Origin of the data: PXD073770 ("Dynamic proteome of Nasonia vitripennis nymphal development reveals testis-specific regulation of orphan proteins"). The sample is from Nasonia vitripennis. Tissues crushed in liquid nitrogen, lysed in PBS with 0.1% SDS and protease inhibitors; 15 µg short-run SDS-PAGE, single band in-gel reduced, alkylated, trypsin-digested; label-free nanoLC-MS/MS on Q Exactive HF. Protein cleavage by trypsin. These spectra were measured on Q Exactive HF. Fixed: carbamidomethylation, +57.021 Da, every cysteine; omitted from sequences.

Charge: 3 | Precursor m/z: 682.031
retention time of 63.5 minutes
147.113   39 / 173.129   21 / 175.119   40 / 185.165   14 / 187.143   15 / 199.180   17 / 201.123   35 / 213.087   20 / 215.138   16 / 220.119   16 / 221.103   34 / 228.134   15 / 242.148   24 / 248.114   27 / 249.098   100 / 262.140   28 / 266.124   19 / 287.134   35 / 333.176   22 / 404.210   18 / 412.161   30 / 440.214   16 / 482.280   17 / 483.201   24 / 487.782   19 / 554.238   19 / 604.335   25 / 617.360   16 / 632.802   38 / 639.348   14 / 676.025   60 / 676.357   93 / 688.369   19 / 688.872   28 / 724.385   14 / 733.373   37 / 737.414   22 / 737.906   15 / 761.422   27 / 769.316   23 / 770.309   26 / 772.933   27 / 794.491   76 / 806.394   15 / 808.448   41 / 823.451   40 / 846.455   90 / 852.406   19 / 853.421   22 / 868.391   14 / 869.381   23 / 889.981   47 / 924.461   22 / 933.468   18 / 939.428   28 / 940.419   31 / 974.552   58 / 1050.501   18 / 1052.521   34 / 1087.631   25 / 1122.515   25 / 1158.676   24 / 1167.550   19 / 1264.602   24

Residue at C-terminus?
It is lysine (K).

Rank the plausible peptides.
  QHYAASEVAIKLESLAADK (confidence 99%)

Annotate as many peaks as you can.
147.113 y1, 173.129 internal SL-CO, 201.123 internal SL, 248.114 b2-H2O, 249.098 b2-NH3, 262.140 y2, 266.124 b2, 333.176 y3, 404.210 y4, 412.161 b3-NH3, 483.201 b4-NH3, 487.782 y9^2, 554.238 b5-NH3, 604.335 y6, 676.025 precursor-H2O^3, 676.357 precursor-NH3^3, 733.373 y7, 737.414 y14^2, 769.316 b7-H2O, 770.309 b7-NH3, 772.933 y15^2, 808.448 y16^2, 846.455 y8, 868.391 b8-H2O, 869.381 b8-NH3, 889.981 y17^2, 939.428 b9-H2O, 940.419 b9-NH3, 974.552 y9, 1052.521 b10-H2O, 1087.631 y10, 1158.676 y11

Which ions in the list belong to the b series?
b2.

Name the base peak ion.
m/z: 249.098 | Ion: b2-NH3 | Description: the first 2 residues (QH), charge 1+ after loss of ammonia

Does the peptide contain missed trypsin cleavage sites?
Uncut after K11; total 1.